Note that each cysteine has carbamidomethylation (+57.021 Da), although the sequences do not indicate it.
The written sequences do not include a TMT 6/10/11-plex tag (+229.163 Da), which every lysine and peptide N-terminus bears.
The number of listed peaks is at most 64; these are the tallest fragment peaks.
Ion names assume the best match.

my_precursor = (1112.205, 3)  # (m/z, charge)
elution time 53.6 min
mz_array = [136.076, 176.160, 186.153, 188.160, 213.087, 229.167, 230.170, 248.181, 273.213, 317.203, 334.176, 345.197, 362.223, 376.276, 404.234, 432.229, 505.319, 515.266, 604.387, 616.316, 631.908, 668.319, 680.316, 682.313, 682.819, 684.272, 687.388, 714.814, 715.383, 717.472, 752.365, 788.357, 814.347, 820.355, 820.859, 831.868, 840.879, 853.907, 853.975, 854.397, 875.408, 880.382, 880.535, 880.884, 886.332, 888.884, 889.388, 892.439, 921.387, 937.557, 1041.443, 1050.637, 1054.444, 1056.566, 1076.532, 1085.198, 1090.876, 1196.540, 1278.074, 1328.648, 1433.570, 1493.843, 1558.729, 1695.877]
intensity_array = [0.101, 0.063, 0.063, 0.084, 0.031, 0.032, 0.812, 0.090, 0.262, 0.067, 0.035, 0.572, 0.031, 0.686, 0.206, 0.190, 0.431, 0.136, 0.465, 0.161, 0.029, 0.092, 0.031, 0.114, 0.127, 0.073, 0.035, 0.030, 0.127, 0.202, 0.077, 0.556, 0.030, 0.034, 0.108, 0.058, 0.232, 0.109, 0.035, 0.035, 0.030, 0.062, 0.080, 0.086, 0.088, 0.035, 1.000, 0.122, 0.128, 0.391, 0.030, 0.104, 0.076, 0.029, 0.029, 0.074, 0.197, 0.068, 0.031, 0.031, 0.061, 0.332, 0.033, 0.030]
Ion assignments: {"230.170": "tag ion", "376.276": "y1+", "345.197": "b1+", "604.387": "y3+", "505.319": "y2+", "937.557": "y6+", "1493.843": "y12+", "404.234": "a2+", "717.472": "y4+", "1090.876": "prec-CH4SO+++", "432.229": "b2+", "616.316": "b4-CH4SO+", "515.266": "b3-CH4SO+", "921.387": "b13++", "715.383": "b5-CH4SO+", "1050.637": "y7+", "136.076": "imm Y", "880.535": "y5+", "317.203": "a1+", "334.176": "IGY internal", "820.355": "b11++", "213.087": "PD internal", "680.316": "b4+", "875.408": "b6-CH4SO+"}
Proposed sequence: DSM[Oxidation]TVCW[Dioxidation]NRPDSDGGSEIIGYIVEK
Probability correct: 80%
Alternatives: none

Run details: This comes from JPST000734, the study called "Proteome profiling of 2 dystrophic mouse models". Material from Mus musculus was analysed. Digestion enzyme: trypsin. Setup: Q Exactive, HCD.